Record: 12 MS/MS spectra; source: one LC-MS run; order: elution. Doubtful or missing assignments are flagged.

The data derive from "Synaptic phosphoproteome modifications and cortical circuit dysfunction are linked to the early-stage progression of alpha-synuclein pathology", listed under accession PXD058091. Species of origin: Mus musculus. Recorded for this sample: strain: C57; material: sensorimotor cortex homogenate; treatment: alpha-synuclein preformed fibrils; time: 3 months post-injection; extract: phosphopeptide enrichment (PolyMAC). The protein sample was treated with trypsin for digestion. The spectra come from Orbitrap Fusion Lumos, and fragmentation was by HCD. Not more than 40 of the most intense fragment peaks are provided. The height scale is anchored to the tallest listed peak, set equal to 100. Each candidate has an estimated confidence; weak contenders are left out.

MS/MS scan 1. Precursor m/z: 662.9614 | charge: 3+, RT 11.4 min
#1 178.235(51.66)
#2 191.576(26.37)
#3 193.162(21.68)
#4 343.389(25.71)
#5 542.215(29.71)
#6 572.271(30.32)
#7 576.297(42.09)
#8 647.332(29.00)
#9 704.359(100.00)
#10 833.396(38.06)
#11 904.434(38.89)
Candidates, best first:
1. S[Phospho]KKESGEGAEAEGATAEGAK, probability 60%
2. SKKES[Phospho]GEGAEAEGATAEGAK, probability 30%
Marked peaks, taking the likeliest candidate: y8 = 704.36, y6 = 576.30, y10 = 904.43, y9 = 833.40, y13-H2O^2 = 572.27, b10^2 = 542.22, y7 = 647.33

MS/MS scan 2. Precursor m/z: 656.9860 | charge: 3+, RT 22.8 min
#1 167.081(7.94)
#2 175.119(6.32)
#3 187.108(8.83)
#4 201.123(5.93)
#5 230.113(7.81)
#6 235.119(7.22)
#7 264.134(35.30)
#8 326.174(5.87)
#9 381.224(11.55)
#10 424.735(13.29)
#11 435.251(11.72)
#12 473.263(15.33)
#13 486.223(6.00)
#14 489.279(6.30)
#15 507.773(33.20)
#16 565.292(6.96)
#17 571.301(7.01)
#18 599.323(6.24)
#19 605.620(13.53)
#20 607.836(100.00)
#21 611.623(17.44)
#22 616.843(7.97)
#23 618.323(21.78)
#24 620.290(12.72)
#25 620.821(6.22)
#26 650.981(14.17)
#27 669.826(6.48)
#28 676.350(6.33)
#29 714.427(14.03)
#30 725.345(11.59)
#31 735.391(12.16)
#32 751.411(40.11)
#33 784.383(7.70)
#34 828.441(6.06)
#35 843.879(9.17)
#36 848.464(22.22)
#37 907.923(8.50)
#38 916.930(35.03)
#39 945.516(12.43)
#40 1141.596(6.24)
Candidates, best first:
1. QSSVTQVTEQS[Phospho]PKVQSR, probability 80%
2. QSSVTQVT[Phospho]EQSPKVQSR, probability 10%
Marked peaks, taking the likeliest candidate: precursor-H2O^3 = 650.98, y6 = 714.43, y10^2 = 620.29, y13-H3PO4^2 = 735.39, y12-NH3^2 = 725.35, y13^2 = 784.38, y10-H3PO4^2 = 571.30, y11^2 = 669.83, y1 = 175.12, y4 = 489.28, y10-H3PO4 = 1141.60, y15-H3PO4^2 = 828.44, b5-NH3 = 486.22

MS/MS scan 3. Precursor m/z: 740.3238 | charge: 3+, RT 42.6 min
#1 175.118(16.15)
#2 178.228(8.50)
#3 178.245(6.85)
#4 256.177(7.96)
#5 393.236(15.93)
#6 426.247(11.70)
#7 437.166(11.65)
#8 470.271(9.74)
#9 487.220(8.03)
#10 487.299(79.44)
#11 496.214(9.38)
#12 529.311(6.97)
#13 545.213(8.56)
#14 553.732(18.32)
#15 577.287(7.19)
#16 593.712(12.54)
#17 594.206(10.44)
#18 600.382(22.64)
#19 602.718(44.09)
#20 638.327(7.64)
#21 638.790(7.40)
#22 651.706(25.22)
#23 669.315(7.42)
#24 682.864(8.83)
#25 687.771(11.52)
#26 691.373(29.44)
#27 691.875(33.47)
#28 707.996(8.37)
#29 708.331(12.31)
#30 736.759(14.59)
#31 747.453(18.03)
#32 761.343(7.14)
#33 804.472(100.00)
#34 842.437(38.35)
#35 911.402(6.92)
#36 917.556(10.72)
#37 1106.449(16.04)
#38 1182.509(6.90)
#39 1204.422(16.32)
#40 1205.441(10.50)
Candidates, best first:
1. RVHS[Phospho]DS[Phospho]ETDDIGFIPSKR, probability 90%
2. RVHS[Phospho]DSET[Phospho]DDIGFIPSKR, probability 5%
Monoisotopic mass: 2217.9457 Da
Marked peaks, taking the likeliest candidate: y7 = 804.47, y4 = 487.30, b10-H3PO4^2 = 602.72, b10^2 = 651.71, y5 = 600.38, y6 = 747.45, b10-H3PO4 = 1204.42, y1 = 175.12, b3 = 393.24, b12^2 = 736.76, b7-H3PO4^2 = 437.17, b12-H3PO4^2 = 687.77, y8 = 917.56, y4-NH3 = 470.27, b2 = 256.18, b5-H3PO4 = 577.29

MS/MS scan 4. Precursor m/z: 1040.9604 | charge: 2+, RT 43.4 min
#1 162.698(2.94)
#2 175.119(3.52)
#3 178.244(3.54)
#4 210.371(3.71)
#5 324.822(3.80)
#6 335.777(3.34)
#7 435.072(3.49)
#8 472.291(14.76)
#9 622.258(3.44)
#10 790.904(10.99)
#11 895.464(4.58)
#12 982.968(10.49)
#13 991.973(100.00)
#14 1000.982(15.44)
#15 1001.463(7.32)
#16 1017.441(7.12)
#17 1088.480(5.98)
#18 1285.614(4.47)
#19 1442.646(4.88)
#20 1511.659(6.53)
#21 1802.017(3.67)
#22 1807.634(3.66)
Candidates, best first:
1. [Acetyl]-SASDSIREEAPGAES[Phospho]PSLR, probability 90%
Monoisotopic mass: 2079.9110 Da
Marked peaks: precursor-H3PO4^2 = 991.97, y4 = 472.29, y15-H3PO4^2 = 790.90, b9 = 1017.44, b15-H3PO4 = 1511.66, b10 = 1088.48, b14 = 1442.65, y9-H3PO4 = 895.46, y1 = 175.12, y5-NH3 = 622.26

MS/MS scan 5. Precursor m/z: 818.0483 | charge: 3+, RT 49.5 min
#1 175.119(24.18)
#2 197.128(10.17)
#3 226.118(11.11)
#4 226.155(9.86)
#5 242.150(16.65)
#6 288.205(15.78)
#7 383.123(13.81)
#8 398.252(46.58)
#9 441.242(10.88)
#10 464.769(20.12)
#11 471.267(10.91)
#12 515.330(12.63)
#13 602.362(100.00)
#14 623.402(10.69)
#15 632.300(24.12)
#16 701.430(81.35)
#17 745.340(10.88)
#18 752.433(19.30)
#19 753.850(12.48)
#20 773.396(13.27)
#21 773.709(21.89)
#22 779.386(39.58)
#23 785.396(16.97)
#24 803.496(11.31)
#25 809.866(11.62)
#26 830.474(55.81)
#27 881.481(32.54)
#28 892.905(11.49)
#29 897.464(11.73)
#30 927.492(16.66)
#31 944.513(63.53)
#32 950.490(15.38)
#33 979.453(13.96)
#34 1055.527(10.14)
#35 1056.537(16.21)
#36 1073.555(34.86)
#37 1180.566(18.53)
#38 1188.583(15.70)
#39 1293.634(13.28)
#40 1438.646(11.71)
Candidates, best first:
1. LQRPKEES[Phospho]SEDENEVSNILR, probability 55%
2. LQRPKEESS[Phospho]EDENEVSNILR, probability 40%
Marked peaks, taking the likeliest candidate: y5 = 602.36, y6 = 701.43, y8 = 944.51, y7 = 830.47, b3 = 398.25, y9 = 1073.56, b7 = 881.48, y1 = 175.12, b6 = 752.43, precursor-H3PO4^3 = 785.40, y8-NH3 = 927.49, b2 = 242.15, y9-NH3 = 1056.54, y2 = 288.21, y10 = 1188.58, y4 = 515.33, b7^2 = 441.24, b5 = 623.40, internal PK = 226.16

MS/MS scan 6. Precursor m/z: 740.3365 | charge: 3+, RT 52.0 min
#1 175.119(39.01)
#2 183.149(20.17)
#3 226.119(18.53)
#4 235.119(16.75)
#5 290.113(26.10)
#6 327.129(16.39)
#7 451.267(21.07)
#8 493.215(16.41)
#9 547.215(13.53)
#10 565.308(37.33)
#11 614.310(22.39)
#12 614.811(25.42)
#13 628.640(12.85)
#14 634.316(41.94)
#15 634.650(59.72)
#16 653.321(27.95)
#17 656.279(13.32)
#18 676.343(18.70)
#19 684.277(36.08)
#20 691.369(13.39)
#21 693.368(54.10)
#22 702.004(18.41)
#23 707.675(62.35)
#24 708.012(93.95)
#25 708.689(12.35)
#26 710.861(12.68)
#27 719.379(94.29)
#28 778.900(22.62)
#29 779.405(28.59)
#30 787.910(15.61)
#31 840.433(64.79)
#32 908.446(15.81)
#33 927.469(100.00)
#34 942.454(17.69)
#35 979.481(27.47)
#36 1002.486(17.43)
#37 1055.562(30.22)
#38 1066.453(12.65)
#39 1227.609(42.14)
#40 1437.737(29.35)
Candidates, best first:
1. YGS[Phospho]QEHPIGDKSFQNYIR, probability 99%
Monoisotopic mass: 2217.9844 Da
Marked peaks: y7 = 927.47, y12^2 = 719.38, precursor-H3PO4^3+i = 708.01, y6 = 840.43, precursor-H3PO4^3 = 707.68, y5 = 693.37, y10 = 1227.61, y1 = 175.12, y4 = 565.31, b6-H3PO4 = 684.28, y8 = 1055.56, y12 = 1437.74, y13-H2O^2+i = 779.41, y17-H3PO4^2 = 979.48, b3-H3PO4 = 290.11, y10^2+i = 614.81, y13-H2O^2 = 778.90, y10^2 = 614.31, y3 = 451.27, y5-NH3 = 676.34, internal HP = 235.12, y13^2 = 787.91, b5-H3PO4 = 547.22, y12-NH3^2 = 710.86, b10-H3PO4 = 1066.45

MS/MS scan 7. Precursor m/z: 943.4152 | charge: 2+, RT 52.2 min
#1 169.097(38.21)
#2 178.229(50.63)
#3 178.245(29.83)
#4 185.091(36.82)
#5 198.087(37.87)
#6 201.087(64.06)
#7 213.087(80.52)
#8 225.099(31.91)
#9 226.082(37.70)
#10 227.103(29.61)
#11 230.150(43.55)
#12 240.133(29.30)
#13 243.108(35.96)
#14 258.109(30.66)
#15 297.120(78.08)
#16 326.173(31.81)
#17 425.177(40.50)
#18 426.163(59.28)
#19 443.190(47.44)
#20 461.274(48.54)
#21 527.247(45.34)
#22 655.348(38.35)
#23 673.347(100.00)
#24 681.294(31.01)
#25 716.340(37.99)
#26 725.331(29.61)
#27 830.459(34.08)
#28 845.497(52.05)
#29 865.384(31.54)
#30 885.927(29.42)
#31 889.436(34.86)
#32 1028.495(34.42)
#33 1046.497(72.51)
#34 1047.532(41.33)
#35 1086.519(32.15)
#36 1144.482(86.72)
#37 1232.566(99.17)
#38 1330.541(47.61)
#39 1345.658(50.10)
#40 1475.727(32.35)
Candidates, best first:
1. QNAEIWSSTEETVS[Phospho]PK, probability 75%
2. QNAEIWSSTEET[Phospho]VSPK, probability 5%
3. none of these, probability 20%
Marked peaks, taking the likeliest candidate: y12-H3PO4^2 = 673.35, y11-H3PO4 = 1232.57, y10 = 1144.48, b3-NH3 = 297.12, y10-H3PO4 = 1046.50, internal AE = 201.09, b4-NH3 = 426.16, y12-H3PO4 = 1345.66, y11 = 1330.54, b4 = 443.19, b4-H2O = 425.18, b2-NH3 = 226.08, b2 = 243.11, b2-H2O = 225.10, b6-NH3 = 725.33

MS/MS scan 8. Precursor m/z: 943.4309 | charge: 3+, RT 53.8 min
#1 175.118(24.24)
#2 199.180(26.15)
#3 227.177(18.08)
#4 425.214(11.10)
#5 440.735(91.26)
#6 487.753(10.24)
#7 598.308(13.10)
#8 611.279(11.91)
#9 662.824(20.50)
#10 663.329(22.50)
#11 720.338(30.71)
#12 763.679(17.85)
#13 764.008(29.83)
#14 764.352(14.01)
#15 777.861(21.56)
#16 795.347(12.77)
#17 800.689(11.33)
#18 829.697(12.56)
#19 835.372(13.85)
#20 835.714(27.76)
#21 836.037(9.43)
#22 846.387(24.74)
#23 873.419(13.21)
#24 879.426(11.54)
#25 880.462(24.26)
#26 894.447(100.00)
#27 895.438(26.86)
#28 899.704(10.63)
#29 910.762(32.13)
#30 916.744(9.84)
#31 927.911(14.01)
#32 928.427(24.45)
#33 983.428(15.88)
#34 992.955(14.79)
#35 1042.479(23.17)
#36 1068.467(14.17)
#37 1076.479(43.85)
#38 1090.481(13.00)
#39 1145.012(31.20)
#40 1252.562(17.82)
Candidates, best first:
1. LLSQHS[Phospho]VEYHDDELSDLRGESYR, probability 90%
Monoisotopic mass: 2827.2450 Da
Marked peaks: y7^2 = 440.74, y18-H3PO4^2 = 1076.48, precursor-H3PO4^3 = 910.76, y19-H3PO4^2 = 1145.01, y12^2 = 720.34, a2 = 199.18, y14^2 = 846.39, y7 = 880.46, y1 = 175.12, y11^2+i = 663.33, y13^2 = 777.86, y11^2 = 662.82, b2 = 227.18, y21-H3PO4^2 = 1252.56, y16-H2O^2 = 983.43, y15^2 = 927.91, y10^2 = 598.31, y5 = 611.28, y3 = 425.21

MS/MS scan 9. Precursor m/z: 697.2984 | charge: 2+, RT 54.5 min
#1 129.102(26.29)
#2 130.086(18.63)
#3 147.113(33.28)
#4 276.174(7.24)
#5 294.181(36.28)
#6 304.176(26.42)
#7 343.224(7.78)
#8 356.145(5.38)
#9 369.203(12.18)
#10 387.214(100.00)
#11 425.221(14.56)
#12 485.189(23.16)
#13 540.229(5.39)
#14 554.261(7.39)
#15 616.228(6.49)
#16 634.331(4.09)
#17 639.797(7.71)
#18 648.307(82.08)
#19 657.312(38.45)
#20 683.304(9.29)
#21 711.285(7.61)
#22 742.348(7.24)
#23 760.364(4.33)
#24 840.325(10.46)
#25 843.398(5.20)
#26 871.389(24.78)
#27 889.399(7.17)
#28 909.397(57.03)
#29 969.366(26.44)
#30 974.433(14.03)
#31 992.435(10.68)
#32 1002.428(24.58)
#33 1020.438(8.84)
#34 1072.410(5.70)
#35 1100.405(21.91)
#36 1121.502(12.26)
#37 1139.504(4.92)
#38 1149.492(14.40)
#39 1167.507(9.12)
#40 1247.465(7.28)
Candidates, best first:
1. RFT[Phospho]PEEEMFK, probability 99%
Monoisotopic mass: 1392.5785 Da
Marked peaks: b3-H3PO4 = 387.21, precursor-H3PO4^2 = 648.31, y7 = 909.40, y2 = 294.18, y1 = 147.11, b7 = 969.37, b2 = 304.18, y1-H2O = 129.10, b7-H3PO4 = 871.39, b8-H3PO4 = 1002.43, b3 = 485.19, b8 = 1100.41, y1-NH3 = 130.09, y3 = 425.22, b9-H3PO4 = 1149.49, y8-H3PO4 = 992.44, b6 = 840.33, y5 = 683.30, b5 = 711.29, y4 = 554.26, b9 = 1247.47, b6-H3PO4 = 742.35, internal PEEEM = 616.23, y8-H2O = 1072.41, b5^2 = 356.15, y9-H3PO4 = 1139.50

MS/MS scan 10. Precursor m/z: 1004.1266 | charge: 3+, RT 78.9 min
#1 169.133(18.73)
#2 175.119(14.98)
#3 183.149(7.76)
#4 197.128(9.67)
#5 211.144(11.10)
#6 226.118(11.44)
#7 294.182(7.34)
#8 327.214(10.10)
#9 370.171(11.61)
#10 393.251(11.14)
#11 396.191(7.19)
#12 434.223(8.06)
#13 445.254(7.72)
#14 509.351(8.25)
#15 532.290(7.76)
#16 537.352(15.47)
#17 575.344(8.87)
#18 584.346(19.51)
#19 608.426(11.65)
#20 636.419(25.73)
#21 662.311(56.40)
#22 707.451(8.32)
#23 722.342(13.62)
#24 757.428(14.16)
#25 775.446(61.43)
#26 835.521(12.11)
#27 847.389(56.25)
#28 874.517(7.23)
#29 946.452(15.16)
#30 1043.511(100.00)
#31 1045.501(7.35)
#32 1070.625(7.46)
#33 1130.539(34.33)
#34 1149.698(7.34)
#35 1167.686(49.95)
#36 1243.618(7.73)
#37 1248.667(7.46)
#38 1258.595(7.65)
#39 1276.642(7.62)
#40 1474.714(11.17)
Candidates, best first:
1. GRIPIVAQNS[Phospho]EEES[Phospho]PLSPVGQPMGMAR, probability 95%
Monoisotopic mass: 3009.3491 Da
Marked peaks: y10 = 1043.51, y6 = 662.31, y8 = 847.39, y11 = 1130.54, b6 = 636.42, internal PV-CO = 169.13, b5 = 537.35, y9 = 946.45, y1 = 175.12, b8 = 835.52, a6 = 608.43, internal QP = 226.12, internal IP = 211.14, b3 = 327.21, internal PV = 197.13, b7 = 707.45, y4 = 434.22, internal IP-CO = 183.15, y12 = 1243.62, b12-H3PO4 = 1276.64

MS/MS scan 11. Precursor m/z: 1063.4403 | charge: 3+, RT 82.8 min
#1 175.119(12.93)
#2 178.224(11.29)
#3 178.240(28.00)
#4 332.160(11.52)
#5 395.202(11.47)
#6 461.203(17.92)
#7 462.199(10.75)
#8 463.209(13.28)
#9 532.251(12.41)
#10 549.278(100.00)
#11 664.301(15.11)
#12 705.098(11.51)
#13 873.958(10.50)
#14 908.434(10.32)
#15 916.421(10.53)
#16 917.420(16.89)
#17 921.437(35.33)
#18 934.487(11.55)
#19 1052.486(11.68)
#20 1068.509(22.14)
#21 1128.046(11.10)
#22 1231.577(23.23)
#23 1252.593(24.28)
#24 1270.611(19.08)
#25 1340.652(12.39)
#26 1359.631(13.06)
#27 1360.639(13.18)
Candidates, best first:
1. SAVHYDEDS[Phospho]GSEEETLQYFSAVDPNYR, probability 35%
2. SAVHYDEDSGS[Phospho]EEETLQYFSAVDPNYR, probability 30%
3. SAVHYDEDSGSEEET[Phospho]LQYFSAVDPNYR, probability 10%
4. SAVHY[Phospho]DEDSGSEEETLQYFSAVDPNYR, probability 10%
5. none of these, probability 15%
Marked peaks, taking the likeliest candidate: y4 = 549.28, y8 = 921.44, y10 = 1231.58, y9 = 1068.51, y5 = 664.30, y11+i = 1360.64, y11 = 1359.63, y1 = 175.12, y4-NH3 = 532.25, b4 = 395.20, y15^2 = 916.42

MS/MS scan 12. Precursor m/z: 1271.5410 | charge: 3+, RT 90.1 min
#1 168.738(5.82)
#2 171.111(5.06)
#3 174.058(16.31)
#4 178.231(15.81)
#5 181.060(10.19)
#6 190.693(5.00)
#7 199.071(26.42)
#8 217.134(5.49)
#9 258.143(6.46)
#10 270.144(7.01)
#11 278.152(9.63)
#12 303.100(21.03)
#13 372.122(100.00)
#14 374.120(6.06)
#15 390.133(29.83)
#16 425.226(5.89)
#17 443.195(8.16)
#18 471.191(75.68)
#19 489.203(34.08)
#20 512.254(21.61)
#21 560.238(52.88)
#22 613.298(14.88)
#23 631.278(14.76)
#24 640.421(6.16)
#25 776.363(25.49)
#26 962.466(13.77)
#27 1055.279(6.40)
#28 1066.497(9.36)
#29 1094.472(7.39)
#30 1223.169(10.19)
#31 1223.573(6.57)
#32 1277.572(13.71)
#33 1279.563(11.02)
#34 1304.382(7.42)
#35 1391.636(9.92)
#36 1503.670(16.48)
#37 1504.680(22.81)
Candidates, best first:
1. [Acetyl]-MESVAAESS[Phospho]PALENEHFQETPESNNSVYTSFMK, probability 40%
2. [Acetyl]-MESVAAESSPALENEHFQET[Phospho]PESNNSVYTSFMK, probability 40%
3. [Acetyl]-MESVAAES[Phospho]SPALENEHFQETPESNNSVYTSFMK, probability 10%
Marked peaks, taking the likeliest candidate: b3-H2O = 372.12, b4-H2O = 471.19, b5 = 560.24, b4 = 489.20, b3 = 390.13, y6 = 776.36, y13+i = 1504.68, y4 = 512.25, b2 = 303.10, y13 = 1503.67, b1 = 174.06, y5 = 613.30, b6 = 631.28, y8 = 962.47, y11 = 1277.57, y24-NH3^2 = 1391.64, y2 = 278.15, internal SVA = 258.14, y3 = 425.23, internal VA = 171.11